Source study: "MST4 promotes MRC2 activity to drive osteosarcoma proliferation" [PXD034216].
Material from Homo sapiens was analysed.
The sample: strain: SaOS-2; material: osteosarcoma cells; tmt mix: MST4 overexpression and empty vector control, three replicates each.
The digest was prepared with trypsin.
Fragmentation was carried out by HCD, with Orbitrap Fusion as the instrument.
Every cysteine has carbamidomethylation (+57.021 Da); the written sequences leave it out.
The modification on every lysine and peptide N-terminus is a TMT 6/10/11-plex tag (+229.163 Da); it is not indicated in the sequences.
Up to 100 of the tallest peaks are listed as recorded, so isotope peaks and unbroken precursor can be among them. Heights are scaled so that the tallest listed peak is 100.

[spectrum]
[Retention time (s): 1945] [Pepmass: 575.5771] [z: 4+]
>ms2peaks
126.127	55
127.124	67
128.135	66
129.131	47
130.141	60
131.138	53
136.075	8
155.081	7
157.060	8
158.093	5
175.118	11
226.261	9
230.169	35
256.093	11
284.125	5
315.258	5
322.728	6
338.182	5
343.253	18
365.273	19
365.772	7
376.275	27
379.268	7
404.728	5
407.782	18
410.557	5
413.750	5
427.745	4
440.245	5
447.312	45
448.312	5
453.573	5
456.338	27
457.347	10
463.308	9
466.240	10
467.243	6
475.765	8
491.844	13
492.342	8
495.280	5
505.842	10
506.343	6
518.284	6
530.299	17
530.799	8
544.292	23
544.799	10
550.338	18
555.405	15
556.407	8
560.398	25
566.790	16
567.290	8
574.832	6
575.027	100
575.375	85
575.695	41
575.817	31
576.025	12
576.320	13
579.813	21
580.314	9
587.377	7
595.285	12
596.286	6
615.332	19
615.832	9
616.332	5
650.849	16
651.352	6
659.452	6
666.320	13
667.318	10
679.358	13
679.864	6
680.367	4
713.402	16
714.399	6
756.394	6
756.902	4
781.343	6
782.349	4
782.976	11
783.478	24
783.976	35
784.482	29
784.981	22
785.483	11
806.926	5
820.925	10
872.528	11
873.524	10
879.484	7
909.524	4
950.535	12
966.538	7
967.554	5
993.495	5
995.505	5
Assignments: reporter ion = 127.124; reporter ion = 128.135; reporter ion = 130.141; reporter ion = 126.127; reporter ion = 131.138; reporter ion = 129.131; y2 = 447.312; cleaved tag = 230.169; y1 = 376.275; y3 = 560.398; b8++ = 544.292; b9++ = 579.813; b10++ = 615.332; b1 = 343.253; b11++ = 650.849; b12++ = 679.358; b7 = 950.535; b15++ = 820.925; b8++ M+1 = 544.799; b10++ M+1 = 615.832; b9++ M+1 = 580.314; b7++ = 475.765; b6 = 879.484; b11++ M+1 = 651.352; b14++ = 756.394; b12++ M+1 = 679.864; y4 = 659.452; y2 M+1 = 448.312; int. PGE = 284.125; b6++ = 440.245; b10++ M+2 = 616.332; b5++ = 404.728; b10+++ = 410.557; a1 = 315.258; b12++ M+2 = 680.367; b14++ M+1 = 756.902
Peptide matches:
1. LQAHEAAHAAAGPGEVLAK	near certain, 99%
Chemical formula: C96[13C]8H169N27[15N]2O29; Calculated monoisotopic mass: 2298.2850 Da; Precursor mass error: -2.5 ppm; Matched intensity: 45%; Cleavages seen: 14 of 18; Species: Homo sapiens